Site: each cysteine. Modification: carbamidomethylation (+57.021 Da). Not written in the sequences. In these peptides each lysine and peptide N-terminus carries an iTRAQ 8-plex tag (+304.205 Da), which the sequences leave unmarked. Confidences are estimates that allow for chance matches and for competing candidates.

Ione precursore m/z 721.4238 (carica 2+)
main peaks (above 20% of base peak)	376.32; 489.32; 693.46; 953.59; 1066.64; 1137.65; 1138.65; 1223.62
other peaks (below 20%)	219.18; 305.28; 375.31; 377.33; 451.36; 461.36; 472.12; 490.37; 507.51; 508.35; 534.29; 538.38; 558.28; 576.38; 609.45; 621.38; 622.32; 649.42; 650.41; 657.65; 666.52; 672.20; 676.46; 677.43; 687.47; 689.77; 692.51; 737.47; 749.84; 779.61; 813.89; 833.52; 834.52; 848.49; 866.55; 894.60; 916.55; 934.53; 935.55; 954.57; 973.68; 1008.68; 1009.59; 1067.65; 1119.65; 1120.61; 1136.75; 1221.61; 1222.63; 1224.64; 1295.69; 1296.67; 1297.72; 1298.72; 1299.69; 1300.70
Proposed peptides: {"AISEQTGK": "confident, 99%"}
PTMs: only the fixed ones
Chemical formula: C48[13C]14H108N16[15N]2O20
Precursor error: -4.7 ppm
Matched intensity: 46%
Measured neutral mass: 1440.833 Da
Order not fixed by the main ion series: none
What each peak is: 451.36: y1, 508.35: y2, 609.45: y3, 737.47: y4, 866.55: y5, 953.59: y6, 1066.64: y7, 376.32: b1, 489.32: b2, 576.38: b3, 833.52: b5, 934.53: b6, 848.49: y5-18, 558.28: b3-18, 687.47: b4-18, 916.55: b6-18, 973.68: b7-18, 461.36: a2, 677.43: a4, 377.33: b1 isotope, 834.52: b5 isotope, 954.57: y6 isotope, 1067.65: y7 isotope

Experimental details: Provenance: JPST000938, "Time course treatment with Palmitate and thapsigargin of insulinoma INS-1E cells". This one is from Rattus rattus. Sample conditions: material: INS-1E insulinoma cells; strain: INS-1E. Digestion: trypsin. Instrument: LTQ Orbitrap Velos, CID. The fragment scans are low resolution (about ±0.5 m/z).